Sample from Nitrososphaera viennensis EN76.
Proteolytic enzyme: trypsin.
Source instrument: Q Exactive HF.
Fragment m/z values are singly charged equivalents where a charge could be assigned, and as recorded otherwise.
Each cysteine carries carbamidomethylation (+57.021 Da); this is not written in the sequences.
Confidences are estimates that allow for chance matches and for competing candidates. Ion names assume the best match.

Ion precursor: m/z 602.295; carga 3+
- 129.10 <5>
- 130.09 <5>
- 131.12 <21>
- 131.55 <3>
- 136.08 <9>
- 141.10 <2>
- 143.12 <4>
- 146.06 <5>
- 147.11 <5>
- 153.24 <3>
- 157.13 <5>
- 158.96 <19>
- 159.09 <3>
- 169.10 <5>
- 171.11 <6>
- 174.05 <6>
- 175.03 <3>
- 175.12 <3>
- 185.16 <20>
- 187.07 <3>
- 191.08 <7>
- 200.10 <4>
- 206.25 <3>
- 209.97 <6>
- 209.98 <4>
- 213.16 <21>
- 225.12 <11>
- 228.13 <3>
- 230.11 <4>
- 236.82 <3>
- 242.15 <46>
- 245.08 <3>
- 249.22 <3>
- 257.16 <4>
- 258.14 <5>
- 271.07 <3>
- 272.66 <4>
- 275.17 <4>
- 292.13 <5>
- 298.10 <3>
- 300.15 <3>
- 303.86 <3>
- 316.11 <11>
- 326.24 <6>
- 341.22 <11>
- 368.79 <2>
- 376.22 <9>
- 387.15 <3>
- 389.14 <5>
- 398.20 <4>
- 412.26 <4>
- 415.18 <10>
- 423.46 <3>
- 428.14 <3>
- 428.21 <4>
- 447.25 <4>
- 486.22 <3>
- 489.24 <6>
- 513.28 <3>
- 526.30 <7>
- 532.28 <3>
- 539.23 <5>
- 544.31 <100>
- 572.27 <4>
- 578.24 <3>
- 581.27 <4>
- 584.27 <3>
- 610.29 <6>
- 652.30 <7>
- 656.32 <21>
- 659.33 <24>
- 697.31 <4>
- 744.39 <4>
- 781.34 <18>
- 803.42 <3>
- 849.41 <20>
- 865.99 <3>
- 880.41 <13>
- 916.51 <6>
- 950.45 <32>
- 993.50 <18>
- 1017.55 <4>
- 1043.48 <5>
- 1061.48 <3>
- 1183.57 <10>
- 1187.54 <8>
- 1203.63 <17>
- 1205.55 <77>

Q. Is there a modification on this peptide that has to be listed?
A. Yes, it has oxidation to kynurenine on W10.

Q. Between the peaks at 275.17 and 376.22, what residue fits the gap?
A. Taking the difference yields 101.05, in agreement with threonine (T), residue mass 101.05.

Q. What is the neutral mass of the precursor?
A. First m/z − 1.00728, then × 3: 1803.863 Da.

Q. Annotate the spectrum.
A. 147.11 y1+ | 275.17 y2+ | 376.22 y3+ | 447.25 y4+ | 544.31 y5+ | 272.66 y5++ | 659.33 y6+ | 849.41 y7+ | 950.45 y8+ | 697.31 y12++ | 242.15 b2+ | 341.22 b3+ | 412.26 b4+ | 656.32 b6+ | 129.10 y1-H2O+ | 130.09 y1-NH3+ | 257.16 y2-H2O+ | 258.14 y2-NH3+ | 526.30 y5-H2O+ | 1061.48 y9-NH3+ | 225.12 b2-NH3+ | 298.10 int. AED-H2O | 300.15 int. VAE | 316.11 int. AED | 387.15 int. AEDA | 398.20 int. PATQ | 415.18 int. VAED | 428.21 int. QVAE | 159.09 immonium W

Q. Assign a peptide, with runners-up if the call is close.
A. LQVAEDAQTW[Trp->Kynurenin]DPATQK
Conf.: 0.90